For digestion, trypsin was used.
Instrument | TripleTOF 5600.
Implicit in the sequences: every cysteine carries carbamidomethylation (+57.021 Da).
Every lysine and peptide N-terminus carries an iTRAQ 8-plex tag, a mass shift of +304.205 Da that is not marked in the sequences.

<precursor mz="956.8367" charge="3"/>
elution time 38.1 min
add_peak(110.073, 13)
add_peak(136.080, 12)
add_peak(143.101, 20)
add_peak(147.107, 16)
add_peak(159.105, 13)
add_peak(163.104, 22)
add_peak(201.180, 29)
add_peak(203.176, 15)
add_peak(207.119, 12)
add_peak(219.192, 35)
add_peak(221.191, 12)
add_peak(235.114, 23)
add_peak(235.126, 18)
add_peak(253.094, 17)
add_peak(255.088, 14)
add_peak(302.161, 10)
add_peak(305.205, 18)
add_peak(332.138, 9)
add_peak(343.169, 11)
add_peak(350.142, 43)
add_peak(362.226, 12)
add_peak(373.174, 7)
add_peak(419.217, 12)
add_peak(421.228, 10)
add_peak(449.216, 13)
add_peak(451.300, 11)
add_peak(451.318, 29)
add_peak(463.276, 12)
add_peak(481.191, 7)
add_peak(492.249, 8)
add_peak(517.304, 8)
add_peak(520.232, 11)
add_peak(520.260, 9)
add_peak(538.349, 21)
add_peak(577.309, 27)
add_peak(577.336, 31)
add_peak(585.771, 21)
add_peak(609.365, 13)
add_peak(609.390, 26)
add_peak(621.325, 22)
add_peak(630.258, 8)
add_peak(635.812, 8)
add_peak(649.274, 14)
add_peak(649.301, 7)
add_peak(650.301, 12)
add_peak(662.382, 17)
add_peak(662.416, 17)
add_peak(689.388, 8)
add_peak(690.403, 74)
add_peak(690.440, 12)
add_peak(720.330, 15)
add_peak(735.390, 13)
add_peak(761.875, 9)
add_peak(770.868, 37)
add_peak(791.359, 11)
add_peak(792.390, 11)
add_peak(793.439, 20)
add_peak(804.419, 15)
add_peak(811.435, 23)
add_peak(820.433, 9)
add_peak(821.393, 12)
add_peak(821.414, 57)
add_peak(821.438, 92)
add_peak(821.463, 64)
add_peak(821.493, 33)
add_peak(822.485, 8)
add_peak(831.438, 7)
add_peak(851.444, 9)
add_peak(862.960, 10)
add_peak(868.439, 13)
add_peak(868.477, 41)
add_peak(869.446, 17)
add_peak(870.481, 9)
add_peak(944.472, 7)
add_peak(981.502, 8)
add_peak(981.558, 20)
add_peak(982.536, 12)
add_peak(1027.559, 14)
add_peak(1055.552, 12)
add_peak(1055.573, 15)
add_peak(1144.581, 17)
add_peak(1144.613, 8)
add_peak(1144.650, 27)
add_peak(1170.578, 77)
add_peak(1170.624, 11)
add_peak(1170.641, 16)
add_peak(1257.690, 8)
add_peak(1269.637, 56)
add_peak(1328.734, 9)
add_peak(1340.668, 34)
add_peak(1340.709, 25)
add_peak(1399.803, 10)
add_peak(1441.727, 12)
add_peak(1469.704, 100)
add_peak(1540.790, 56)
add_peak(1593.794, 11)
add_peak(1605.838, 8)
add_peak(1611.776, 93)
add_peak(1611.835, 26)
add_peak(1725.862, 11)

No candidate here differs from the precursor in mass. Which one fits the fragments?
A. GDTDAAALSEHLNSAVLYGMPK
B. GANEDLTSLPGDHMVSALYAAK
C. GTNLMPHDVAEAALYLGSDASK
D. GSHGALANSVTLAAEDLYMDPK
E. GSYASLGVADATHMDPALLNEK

Choice C, GTNLMPHDVAEAALYLGSDASK.

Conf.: 99%
Labelled peaks:
imm. H: 110.073
int(PHDV): 449.216
y(1): 451.318
b(2): 463.276
y(2): 538.349
y(3): 609.390
a(4): 662.416
b(4): 690.403
b(12)-18(2+): 761.875
y(5)-18: 793.439
b(5)-17: 804.419
y(5): 811.435
b(5): 821.438
y(6)-17: 851.444
b(14)(2+): 862.960
y(6): 868.477
b(15)(2+): 944.472
y(7): 981.558
a(7): 1027.559
b(7): 1055.552
y(8): 1144.613
b(8): 1170.578
y(9): 1257.690
b(9): 1269.637
y(10): 1328.734
b(10): 1340.709
b(12): 1540.790
b(13)-18: 1593.794
b(13): 1611.835